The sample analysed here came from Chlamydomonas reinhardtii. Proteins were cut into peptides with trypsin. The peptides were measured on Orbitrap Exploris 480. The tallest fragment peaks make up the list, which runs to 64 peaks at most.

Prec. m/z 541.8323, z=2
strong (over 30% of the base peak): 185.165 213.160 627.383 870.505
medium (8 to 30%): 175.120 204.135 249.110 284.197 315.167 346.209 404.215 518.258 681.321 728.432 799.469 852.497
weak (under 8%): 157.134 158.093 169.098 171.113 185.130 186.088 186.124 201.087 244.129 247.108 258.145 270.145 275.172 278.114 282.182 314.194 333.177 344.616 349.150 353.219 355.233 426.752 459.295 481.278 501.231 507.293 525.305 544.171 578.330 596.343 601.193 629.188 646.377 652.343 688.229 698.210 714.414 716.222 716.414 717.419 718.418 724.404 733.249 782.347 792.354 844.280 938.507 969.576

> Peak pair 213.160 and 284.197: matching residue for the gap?
The interval measures 71.037 and matches alanine (A), residue mass 71.037.

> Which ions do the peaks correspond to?
int(AL-CO) at 157.134, int(PA) at 169.098, int(VA) at 171.113, int(AL) at 185.130, a(2) at 185.165, b(2) at 213.160, int(AAT) at 244.129, y(2)-NH3 at 258.145, int(ATP) at 270.145, y(2) at 275.172, int(PAL) at 282.182, b(3) at 284.197, y(6)++ at 314.194, y(3) at 346.209, int(PALA) at 353.219, b(4) at 355.233, y(9)-H2O++ at 426.752, y(4) at 459.295, int(PALAQ) at 481.278, y(6) at 627.383, y(7) at 728.432, y(8) at 799.469, y(9)-H2O at 852.497, y(9) at 870.505, y(10) at 969.576

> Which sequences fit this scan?
LVAATPALAQK, probability 0.99

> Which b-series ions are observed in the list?
b2, b3 and b4.

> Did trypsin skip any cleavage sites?
No.

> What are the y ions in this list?
y2, y3, y4, y6, y7, y8, y9 and y10.

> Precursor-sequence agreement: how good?
Expected m/z 541.8320; deviation +0.5 ppm.